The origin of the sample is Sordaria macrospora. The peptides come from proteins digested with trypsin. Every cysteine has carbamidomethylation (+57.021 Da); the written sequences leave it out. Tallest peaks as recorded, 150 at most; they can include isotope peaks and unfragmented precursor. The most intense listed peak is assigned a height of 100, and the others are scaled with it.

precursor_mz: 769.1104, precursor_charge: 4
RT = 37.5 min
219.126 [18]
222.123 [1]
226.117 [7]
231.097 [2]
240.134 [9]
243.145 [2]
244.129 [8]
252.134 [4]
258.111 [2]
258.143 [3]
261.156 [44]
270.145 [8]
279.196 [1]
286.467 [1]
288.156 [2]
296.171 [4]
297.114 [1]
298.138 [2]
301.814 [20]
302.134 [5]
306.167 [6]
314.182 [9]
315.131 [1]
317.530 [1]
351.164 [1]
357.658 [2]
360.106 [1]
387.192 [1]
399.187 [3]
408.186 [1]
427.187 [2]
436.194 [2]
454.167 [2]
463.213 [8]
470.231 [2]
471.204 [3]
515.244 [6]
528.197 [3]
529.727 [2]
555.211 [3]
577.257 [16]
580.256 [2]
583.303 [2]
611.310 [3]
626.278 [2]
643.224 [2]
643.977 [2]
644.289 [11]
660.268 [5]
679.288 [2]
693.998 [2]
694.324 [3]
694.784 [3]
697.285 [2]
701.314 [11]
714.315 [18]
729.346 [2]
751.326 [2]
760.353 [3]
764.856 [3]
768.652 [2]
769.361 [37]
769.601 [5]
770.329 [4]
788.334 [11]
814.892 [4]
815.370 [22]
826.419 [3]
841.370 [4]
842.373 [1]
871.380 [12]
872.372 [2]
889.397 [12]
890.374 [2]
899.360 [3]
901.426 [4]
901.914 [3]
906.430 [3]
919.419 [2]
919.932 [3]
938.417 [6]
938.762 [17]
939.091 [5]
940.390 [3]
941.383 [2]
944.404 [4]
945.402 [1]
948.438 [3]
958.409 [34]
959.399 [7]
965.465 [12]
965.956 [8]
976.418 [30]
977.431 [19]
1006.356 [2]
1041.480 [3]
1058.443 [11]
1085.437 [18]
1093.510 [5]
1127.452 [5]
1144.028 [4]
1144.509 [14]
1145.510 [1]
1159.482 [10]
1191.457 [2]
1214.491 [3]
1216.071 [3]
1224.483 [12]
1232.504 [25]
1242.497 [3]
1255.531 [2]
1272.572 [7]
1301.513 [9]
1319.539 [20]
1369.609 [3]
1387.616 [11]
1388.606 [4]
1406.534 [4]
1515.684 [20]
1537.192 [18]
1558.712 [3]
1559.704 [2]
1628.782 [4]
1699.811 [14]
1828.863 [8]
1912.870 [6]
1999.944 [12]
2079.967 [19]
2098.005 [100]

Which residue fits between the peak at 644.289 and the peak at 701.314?
Between the peaks lies a gap of 57.025, matching glycine (G), for which the residue mass is 57.021.

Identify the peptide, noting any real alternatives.
KEEGAEGSTSPATEALKDITNETHNSDNK, 99%

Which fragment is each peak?
231.097,internal-TE
240.134,b2-H2O+
243.145,y2-H2O+
244.129,y2-NH3+
252.134,internal-PAT-H2O
258.143,b2+
261.156,y2+
270.145,internal-PAT
302.134,internal-ATE
315.131,internal-GAEG
351.164,b7++
357.658,y6++
387.192,b3+
399.187,y7-H2O++
408.186,y7++
427.187,b4-NH3+
436.194,b9-H2O++
454.167,internal-HNSD
463.213,y4+
515.244,b5+
529.727,y9++
577.257,y5+
580.256,y10++
583.303,internal-PATEAL
626.278,b6-H2O+
643.977,y17+++
644.289,b6+
679.288,b14-NH3++
697.285,y6-NH3+
701.314,b7+
714.315,y6+
764.856,precursor-NH3++++
788.334,b8+
814.892,y14++
815.370,y7+
871.380,b9-H2O+
872.372,b9-NH3+
889.397,b9+
901.426,b18++
906.430,y16-NH3++
938.417,b27+++
944.404,y8+
945.402,y8+ 13C
958.409,b10-H2O+
959.399,b10-NH3+
965.465,y17++
976.418,b10+
1058.443,y9+
1144.509,b12+
1145.510,b12+ 13C
1159.482,y10+
1255.531,y11-NH3+
1272.572,y11+
1369.609,y12-H2O+
1387.616,y12+
1515.684,y13+
1558.712,b16+
1559.704,b16+ 13C
1628.782,y14+
1699.811,y15+
1828.863,y16+
1912.870,y17-NH3+
2079.967,y19-H2O+
2098.005,y19+

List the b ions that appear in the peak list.
b2, b3, b5, b6, b7, b8, b9, b10, b12, b16, b18 and b27.